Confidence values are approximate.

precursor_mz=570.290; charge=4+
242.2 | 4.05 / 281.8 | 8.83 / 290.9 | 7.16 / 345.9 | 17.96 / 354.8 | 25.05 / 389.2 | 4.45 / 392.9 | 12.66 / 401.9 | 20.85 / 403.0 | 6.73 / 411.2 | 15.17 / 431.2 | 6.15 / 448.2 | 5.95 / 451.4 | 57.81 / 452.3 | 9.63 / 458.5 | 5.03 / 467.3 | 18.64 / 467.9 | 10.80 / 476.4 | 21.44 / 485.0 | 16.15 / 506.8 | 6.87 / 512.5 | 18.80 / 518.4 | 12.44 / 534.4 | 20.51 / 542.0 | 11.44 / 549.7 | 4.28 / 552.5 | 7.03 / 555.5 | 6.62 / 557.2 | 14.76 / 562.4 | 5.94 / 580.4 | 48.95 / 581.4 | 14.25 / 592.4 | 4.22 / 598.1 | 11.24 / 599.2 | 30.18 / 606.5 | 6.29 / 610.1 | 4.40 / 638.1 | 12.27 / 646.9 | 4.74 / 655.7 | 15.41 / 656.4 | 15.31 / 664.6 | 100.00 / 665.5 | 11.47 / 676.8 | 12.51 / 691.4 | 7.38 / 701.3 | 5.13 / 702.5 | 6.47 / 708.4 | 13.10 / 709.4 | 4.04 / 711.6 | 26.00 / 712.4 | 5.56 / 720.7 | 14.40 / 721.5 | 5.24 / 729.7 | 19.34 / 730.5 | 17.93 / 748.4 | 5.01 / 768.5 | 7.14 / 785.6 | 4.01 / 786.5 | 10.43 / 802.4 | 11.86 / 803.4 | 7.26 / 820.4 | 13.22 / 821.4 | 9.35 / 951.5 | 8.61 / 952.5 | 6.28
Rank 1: QAFTPSSTMMEVFLQEK(tmtpro)
Probability correct: 0.99
Modifications: a TMTpro tag on K17
Elemental formula: C95[13C]7H161N21[15N]2O31S2
Share of listed intensity explained: 59%
Bonds covered: 9 of 16
Organism: Homo sapiens
Precursor neutral mass: 2277.131 Da
Order taken from the database: Q1-T4, P5-T8, F13-L14
Ions assigned:
y1 451.4
y2 580.4
y2++ 290.9
y3 708.4
y3++ 354.8
y5++ 485.0
y6++ 534.4
y7++ 599.2
y8++ 664.6
b4 448.2
b8 820.4
b9 951.5
b9++ 476.4
b10++ 542.0
b11++ 606.5
y2-H2O 562.4
b4-NH3 431.2
b7-H2O 701.3
b8-H2O 802.4
b8-H2O++ 401.9
b9-H2O++ 467.3
b12-H2O++ 646.9
b13++ or y9++ 729.7
y1 13C 452.3
y2 13C 581.4
y3 13C 709.4
b8-H2O 13C 803.4
b9 13C 952.5

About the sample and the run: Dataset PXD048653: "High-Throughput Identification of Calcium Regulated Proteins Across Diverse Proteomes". Taxon: Homo sapiens. Sample details: strain: HEK293T; material: cell lysate, soluble fraction after heating; treatment: thermal gradient 42-62 °C (PISA); fraction: 3. Protein cleavage by trypsin. Spectra from Orbitrap Eclipse, fragmentation method CID. Fragment m/z values are accurate only to about 0.5.